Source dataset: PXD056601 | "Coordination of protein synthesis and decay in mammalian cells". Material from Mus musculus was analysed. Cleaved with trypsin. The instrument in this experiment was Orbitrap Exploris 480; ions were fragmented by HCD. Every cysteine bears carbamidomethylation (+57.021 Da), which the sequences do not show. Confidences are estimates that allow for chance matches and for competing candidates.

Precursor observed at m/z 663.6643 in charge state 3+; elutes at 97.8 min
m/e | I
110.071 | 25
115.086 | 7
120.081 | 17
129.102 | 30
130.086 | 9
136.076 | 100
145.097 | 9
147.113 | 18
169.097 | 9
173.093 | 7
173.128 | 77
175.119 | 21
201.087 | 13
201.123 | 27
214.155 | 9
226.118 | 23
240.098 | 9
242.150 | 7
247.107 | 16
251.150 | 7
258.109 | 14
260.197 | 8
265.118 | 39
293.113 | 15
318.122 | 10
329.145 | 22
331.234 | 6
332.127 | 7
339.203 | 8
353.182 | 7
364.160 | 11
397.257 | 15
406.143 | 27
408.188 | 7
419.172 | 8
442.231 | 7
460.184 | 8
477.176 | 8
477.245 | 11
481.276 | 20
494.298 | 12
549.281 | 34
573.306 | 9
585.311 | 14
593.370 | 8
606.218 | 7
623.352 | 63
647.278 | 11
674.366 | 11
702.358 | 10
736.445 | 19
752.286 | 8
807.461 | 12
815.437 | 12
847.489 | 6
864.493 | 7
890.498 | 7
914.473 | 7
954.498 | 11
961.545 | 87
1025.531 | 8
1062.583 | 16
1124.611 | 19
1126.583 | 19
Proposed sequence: EYMAEQIYPQLPEHLK - firm
Modified residues: none
Bonds covered: 9 of 15
Species: Mus musculus
Order not shown by the fragments: E1-Y2, M3-Q6, Q10-L11, P12-E13
Fragment assignments: 136.08 -> immonium Y | 961.55 -> y8 | 623.35 -> y5 | 265.12 -> a2 | 129.10 -> y1-H2O | 406.14 -> b3-H2O | 110.07 -> immonium H | 226.12 -> PQ internal | 329.15 -> AEQ internal | 481.28 -> y8++ | 1124.61 -> y9 | 147.11 -> y1 | 293.11 -> b2 | 397.26 -> y3 | 258.11 -> EQ internal | 201.09 -> AE internal | 477.25 -> LPEH internal | 364.16 -> PEH internal | 702.36 -> PQLPEH internal | 240.10 -> EQ-H2O internal | 130.09 -> y1-NH3 | 214.16 -> QI-CO internal | 260.20 -> y2 | 339.20 -> PQL internal | 477.18 -> b4-H2O | 460.18 -> MAEQ internal | 752.29 -> b6 | 173.09 -> AE-CO internal | 606.22 -> b5-H2O | 864.49 -> y7 | 332.13 -> MAE internal | 442.23 -> AEQI internal | 242.15 -> QI internal | 251.15 -> HL internal
Probably mixed in: TVTAM[+15.9949]DVVYALK, charge 2, m/z 663.85; its peaks: 201.12 -> b2 | 331.23 -> y3 | 494.30 -> y4 | 807.46 -> y7 | 954.50 -> y8 | 1025.53 -> y9 | 1126.58 -> y10